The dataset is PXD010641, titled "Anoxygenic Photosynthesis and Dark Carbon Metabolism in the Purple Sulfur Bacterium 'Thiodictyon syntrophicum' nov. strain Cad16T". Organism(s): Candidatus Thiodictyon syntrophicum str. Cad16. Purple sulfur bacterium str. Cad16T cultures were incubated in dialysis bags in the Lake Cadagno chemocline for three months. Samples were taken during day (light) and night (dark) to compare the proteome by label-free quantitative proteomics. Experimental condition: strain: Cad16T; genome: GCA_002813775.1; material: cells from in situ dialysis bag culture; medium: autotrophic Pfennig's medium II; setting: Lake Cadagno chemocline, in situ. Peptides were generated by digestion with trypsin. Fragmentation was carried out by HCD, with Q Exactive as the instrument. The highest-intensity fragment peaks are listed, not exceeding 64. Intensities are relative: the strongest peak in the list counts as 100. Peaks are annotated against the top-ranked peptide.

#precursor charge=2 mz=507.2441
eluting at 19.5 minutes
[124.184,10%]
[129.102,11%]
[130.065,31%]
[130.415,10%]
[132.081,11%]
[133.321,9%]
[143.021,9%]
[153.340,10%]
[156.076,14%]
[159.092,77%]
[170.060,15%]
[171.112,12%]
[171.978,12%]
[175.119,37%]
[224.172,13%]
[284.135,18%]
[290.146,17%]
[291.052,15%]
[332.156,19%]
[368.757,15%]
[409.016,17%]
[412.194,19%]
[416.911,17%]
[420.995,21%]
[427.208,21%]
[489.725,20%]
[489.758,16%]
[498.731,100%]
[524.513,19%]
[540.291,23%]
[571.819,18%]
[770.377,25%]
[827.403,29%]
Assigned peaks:
498.73 precursor-NH3^2+
159.09 imm. W
175.12 y1
827.40 y7
770.38 y6
540.29 y4
427.21 y3
290.15 y2
Peptide call: WGTELHDR, confident
Modifications: none | Monoisotopic mass: 1012.4726 Da | Error: +1.0 ppm | Share of listed intensity explained: 46% | Protein: IMP dehydrogenase (THSYN_23450, A0A2K8UDF0) | Residues: 904-911 | Species: Candidatus Thiodictyon | Residues the ladder does not order: T3-E4